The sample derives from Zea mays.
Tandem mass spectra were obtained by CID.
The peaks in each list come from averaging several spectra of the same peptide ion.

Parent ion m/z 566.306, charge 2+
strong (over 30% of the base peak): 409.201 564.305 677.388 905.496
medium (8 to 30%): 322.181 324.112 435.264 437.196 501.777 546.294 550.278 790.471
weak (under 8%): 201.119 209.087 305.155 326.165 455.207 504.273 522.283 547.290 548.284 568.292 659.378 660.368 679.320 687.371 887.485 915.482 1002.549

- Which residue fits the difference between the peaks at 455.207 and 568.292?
  Observed difference: 113.085. Matching residue: leucine or isoleucine (L/I). Residue mass: 113.084.

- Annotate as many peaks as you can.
  y2 +FR (322.181); y3 +L (435.264); y4 +E (564.305); y5 +L (677.388); y6 +L (790.471); y7 +D (905.496); y8 +P (1002.549); y8^2+ (501.777); b4 (455.207); b5 +L (568.292); y2-17 (305.155); y4-18 (546.294); y5-18 (659.378); y5-17 (660.368); y7-18 (887.485); b2-18 (209.087); b3-18 (324.112); b4-18 (437.196); b5-18 (550.278); b6-18 (679.320); internal PDL (326.165); y4-18 iso1 (547.290); y4-18 iso2 (548.284)

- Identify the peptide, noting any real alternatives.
  EPDLLELFR (99%)

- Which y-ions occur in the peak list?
  y2, y3, y4, y5, y6, y7 and y8.

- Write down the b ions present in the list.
  b4 and b5.

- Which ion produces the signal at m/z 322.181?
  The peak at m/z 322.181 is the ion y2, which here means the last 2 residues (FR), charge 1+.